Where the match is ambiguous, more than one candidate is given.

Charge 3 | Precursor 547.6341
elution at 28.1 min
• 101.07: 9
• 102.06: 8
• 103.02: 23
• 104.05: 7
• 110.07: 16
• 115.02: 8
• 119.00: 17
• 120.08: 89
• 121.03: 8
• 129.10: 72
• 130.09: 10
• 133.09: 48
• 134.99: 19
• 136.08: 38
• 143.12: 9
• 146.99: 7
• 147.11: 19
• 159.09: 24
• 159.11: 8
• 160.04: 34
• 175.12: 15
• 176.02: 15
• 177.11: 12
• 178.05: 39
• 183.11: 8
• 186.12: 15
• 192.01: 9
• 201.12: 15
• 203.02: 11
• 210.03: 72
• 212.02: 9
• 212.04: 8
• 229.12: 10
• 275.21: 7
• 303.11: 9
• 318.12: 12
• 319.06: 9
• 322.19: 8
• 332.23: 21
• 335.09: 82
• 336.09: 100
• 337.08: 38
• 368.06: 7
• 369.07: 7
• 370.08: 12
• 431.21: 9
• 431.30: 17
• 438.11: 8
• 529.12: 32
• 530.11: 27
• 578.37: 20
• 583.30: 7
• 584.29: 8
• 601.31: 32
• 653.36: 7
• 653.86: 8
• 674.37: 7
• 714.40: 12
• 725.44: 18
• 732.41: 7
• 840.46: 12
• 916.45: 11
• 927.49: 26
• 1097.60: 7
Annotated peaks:
- y1, 147.11
- y2, 275.21
- y3, 332.23
- y4, 431.30
- y5, 578.37
- y6, 725.44
- y7, 840.46
- y8, 927.49
- y10, 1097.60
- b4, 431.21
- b6, 601.31
- b7, 714.40
- b9, 916.45
- y1-H2O, 129.10
- y1-NH3, 130.09
- b6-H2O, 583.30
- b6-NH3, 584.29
- internal-NGM, 303.11
- immonium M, 104.05
- immonium F, 120.08
Hits:
#1 KNGMIGLSDFFVGKK | 0.99
Precursor mass error: +3.0 ppm
Cleavages seen: 11 of 14
From protein: Ropporin-1-like protein (Ropn1l, Q9EQ00)
Position in protein: 202-216
Taxon: Mus musculus
Neutral mass: 1639.880 Da

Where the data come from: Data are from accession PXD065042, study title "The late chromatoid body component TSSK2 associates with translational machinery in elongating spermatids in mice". Source species: Mus musculus. Sample conditions: strain: C57BL/6; material: testis lysate; treatment: anti-TSSK2 immunoprecipitation; extract: co-immunoprecipitation on Protein G beads. Protease: trypsin. These are HCD spectra acquired on Q Exactive HF.